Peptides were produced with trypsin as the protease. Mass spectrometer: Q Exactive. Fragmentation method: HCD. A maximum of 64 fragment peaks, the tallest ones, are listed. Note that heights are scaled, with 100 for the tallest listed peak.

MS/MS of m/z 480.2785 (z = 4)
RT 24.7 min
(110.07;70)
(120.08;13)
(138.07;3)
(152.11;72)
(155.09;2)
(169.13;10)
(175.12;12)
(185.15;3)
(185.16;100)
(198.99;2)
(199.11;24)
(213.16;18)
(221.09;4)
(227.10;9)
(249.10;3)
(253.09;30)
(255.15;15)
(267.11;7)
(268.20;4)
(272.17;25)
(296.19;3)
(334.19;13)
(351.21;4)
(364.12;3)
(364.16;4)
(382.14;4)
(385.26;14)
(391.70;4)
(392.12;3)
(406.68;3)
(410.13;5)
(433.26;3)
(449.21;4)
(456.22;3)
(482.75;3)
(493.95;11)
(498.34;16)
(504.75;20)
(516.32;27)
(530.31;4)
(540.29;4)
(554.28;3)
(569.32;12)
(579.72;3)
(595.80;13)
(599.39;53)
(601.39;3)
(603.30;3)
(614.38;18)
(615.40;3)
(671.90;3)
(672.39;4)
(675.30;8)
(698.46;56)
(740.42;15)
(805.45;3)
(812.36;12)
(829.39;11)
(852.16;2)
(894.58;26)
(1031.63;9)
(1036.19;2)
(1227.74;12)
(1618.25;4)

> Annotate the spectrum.
175.12: y1 +R, 272.17: y2 +P, 385.26: y3 +I, 498.34: y4 +I, 599.39: y5 +T, 698.46: y6 +V, 894.58: y7 +K(cr), 1031.63: y8 +H, 516.32: y8++, 614.38: y10++ +PV, 671.90: y11++ +D, 740.42: y12++ +H, 493.95: y12+++, 569.32: y14+++ +PE, 213.16: b2 +LV, 255.15: y2-NH3, 185.16: a2, 199.11: int PE-CO, 227.10: int PE, 249.10: int EH-H2O, 253.09: int HD, 267.11: int EH, 268.20: int K(cr)V-CO, 296.19: int K(cr)V, 334.19: int HK(cr), 364.12: int EHD-H2O, 364.16: int PEH, 382.14: int EHD, 449.21: int HDPV, 530.31: int PVHK(cr), 110.07: H immonium, 672.39: y11++ isotope

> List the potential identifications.
LVPEHDPVHK(cr)VTIIPR, 99%

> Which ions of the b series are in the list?
b2.

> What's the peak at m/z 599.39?
What appears at m/z 599.39 is y5, namely the last 5 residues (TIIPR), charge 1+.